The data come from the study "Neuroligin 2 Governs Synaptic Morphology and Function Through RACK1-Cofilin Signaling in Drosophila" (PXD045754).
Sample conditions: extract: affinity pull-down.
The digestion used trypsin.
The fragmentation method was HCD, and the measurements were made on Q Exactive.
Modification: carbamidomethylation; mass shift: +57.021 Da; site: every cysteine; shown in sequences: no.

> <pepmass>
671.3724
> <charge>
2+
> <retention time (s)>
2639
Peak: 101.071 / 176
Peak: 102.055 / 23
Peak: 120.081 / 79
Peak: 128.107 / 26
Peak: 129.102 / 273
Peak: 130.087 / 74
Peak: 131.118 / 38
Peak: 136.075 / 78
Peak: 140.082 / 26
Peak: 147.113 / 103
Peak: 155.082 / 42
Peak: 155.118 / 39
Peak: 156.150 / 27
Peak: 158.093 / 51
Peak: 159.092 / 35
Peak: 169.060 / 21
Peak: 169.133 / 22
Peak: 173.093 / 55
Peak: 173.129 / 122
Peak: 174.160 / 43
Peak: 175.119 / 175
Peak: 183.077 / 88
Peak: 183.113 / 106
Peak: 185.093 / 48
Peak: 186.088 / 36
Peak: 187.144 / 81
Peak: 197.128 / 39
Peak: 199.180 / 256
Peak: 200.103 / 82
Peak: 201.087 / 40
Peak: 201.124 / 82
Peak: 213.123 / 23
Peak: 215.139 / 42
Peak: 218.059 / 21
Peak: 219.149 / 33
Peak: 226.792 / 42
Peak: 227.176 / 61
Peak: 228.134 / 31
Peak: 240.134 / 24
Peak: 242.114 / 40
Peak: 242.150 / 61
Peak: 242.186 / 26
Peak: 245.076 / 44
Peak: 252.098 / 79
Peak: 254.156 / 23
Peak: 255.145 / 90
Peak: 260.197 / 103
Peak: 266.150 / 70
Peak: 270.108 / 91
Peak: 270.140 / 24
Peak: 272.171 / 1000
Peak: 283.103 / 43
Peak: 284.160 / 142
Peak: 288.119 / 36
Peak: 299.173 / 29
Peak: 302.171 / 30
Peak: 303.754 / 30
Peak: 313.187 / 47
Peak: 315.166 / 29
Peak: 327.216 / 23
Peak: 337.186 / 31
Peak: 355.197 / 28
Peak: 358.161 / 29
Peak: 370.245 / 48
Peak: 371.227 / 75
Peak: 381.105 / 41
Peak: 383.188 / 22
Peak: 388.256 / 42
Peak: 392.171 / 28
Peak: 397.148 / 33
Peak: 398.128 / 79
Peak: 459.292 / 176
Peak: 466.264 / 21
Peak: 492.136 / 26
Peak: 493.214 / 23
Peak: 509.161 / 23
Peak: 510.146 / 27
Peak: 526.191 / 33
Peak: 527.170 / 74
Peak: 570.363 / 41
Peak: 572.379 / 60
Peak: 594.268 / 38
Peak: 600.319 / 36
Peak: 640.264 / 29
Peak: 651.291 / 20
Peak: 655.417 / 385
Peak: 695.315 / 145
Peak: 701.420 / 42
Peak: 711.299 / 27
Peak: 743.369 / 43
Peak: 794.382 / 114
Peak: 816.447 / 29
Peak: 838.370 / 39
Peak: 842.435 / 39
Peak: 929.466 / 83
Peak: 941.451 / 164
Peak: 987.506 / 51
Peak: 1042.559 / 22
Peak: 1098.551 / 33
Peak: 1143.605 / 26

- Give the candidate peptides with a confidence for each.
  LLQGNDEIAQLK
P(correct): 0.99

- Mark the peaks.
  {"immonium Q": 101.071, "immonium E": 102.055, "y1-H2O": 129.102, "y1-NH3": 130.087, "y1": 147.113, "a2": 199.180, "b2": 227.176, "y2-H2O": 242.186, "y2": 260.197, "y3-H2O": 370.245, "y3-NH3": 371.227, "y3": 388.256, "y4": 459.292, "y5": 572.379, "y6": 701.420, "y7": 816.447, "y9": 987.506, "y10-NH3": 1098.551}